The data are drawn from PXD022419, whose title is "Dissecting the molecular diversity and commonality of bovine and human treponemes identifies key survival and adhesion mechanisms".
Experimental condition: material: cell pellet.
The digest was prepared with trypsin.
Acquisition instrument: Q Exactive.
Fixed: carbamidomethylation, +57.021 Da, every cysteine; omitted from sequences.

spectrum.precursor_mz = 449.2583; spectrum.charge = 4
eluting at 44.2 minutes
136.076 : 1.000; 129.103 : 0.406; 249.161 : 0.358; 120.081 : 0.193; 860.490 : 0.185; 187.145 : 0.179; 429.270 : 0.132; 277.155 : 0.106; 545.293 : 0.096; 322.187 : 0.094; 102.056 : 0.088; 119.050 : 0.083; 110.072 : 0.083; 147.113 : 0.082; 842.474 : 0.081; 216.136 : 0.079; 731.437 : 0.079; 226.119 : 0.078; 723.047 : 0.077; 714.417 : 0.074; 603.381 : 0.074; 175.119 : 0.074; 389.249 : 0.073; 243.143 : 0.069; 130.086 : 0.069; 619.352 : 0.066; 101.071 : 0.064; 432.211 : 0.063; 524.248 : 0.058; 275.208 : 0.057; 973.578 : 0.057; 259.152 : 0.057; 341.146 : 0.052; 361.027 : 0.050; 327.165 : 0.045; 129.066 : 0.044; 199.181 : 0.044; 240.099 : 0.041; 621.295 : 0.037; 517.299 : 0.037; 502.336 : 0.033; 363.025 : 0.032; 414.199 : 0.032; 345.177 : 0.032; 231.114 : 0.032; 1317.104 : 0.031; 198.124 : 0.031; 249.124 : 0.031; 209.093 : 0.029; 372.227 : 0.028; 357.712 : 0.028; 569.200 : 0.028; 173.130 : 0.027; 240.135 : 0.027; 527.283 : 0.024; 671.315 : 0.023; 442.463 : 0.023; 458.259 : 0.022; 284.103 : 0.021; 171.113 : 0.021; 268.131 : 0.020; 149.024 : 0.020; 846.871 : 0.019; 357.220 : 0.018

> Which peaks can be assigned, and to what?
{"147.113": "y1", "275.208": "y2", "389.249": "y3", "502.336": "y4", "603.381": "y5", "731.437": "y6", "860.490": "y7", "973.578": "y8", "216.136": "b2", "345.177": "b3", "432.211": "b4", "545.293": "b5", "129.103": "y1-H2O", "130.086": "y1-NH3", "372.227": "y3-NH3", "714.417": "y6-NH3", "357.220": "y6-H2O²⁺", "357.712": "y6-NH3²⁺", "842.474": "y7-H2O", "198.124": "b2-H2O", "327.165": "b3-H2O", "414.199": "b4-H2O", "527.283": "b5-H2O", "517.299": "a5", "243.143": "internal NK", "249.161": "internal LY-CO", "277.155": "internal LY", "458.259": "internal KESI", "101.071": "immonium Q", "102.056": "immonium E", "136.076": "immonium Y"}

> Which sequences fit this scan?
SKESILYLEQTLNKK (confidence 0.99)

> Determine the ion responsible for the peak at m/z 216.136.
The ion observed at m/z 216.136 is b2. It represents the first 2 residues (SK), charge 1+.

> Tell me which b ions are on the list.
b2, b3, b4 and b5.

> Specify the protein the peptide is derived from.
ABC transporter permease (FUT82_12470, A0AAE6M8R2, Treponema phagedenis), residues 393 to 407.